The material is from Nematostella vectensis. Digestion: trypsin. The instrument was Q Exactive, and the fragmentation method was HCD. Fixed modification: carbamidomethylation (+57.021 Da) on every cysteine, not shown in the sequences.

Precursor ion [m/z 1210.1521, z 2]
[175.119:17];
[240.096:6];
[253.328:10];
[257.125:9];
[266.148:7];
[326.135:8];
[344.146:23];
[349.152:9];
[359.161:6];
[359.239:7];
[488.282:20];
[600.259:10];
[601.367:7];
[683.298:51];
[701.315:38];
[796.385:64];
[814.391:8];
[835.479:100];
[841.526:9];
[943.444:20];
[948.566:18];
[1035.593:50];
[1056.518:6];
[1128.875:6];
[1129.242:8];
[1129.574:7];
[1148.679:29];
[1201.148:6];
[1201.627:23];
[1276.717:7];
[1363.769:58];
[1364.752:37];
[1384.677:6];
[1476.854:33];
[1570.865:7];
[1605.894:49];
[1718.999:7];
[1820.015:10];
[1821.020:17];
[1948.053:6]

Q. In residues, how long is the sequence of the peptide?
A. It contains 21 residues.

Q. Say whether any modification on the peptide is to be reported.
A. Yes, the peptide has acetylation on the N-terminus.

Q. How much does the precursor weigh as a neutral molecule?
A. 2418.290 Da, calculated as (m/z − 1.00728) × 2.

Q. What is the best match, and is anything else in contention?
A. (ac)-ATEQQTIEISQLSLPHLEALR
Estimated probability: 90%
Other candidates: -

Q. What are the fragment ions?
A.
835.479 → y7
796.385 → b7-H2O
1363.769 → y12
683.298 → b6-H2O
1035.593 → y9
1605.894 → y14
701.315 → b6
1476.854 → y13
1148.679 → y10
344.146 → b3
1201.627 → precursor-NH3^2+
943.444 → b8
488.282 → y4
948.566 → y8
175.119 → y1
1821.020 → y16 isotope
1820.015 → y16
600.259 → b5
257.125 → int. QQ
326.135 → b3-H2O
814.391 → b7
1718.999 → y15
359.239 → y3
1276.717 → y11
601.367 → y5
1056.518 → b9
1201.148 → precursor-H2O^2+
1384.677 → b12

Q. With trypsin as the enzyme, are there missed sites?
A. No missed cleavages.

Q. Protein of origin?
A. Prefoldin subunit 5 (NEMVEDRAFT_v1g162962, A7RUT5), residues 2 to 22.